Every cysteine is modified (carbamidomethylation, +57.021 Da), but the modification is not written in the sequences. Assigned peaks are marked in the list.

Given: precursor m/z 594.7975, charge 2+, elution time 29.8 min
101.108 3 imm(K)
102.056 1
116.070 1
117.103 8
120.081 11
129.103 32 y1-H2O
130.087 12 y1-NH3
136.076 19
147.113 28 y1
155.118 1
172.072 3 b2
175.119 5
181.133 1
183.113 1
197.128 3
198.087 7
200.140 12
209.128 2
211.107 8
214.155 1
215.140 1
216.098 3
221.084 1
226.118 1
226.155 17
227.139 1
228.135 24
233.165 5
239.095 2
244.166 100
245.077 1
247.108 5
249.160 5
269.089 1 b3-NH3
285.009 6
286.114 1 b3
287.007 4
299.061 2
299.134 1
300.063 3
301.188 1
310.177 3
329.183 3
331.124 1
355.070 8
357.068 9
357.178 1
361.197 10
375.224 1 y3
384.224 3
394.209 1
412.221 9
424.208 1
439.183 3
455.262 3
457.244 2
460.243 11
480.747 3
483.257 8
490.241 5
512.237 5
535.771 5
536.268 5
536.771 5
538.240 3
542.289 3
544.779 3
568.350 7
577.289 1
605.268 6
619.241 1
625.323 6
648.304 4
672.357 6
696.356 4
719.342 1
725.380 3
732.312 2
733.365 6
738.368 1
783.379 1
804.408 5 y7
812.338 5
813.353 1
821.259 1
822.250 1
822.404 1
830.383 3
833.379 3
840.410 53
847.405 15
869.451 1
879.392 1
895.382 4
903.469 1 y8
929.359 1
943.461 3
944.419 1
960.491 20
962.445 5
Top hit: GNNVTNDVIDK [very likely]
Theoretical neutral mass: 1187.5782 Da
Mass error: +1.9 ppm
Share of listed intensity explained: 14%
Protein match: DNA polymerase III subunit delta (CD630_24740, Q182G0)
Protein positions: 187-197
Organism: Clostridioides difficile
Order not shown by the fragments: G1-N2, T5-V8, I9-D10

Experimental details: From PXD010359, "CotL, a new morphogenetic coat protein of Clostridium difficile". The material is from Clostridioides difficile 630. Conditions of this sample: strain: 630; material: spores; extract: total spore proteins, urea 8 M. Peptides were generated by digestion with trypsin. Which instrument and fragmentation? Q Exactive HF and HCD.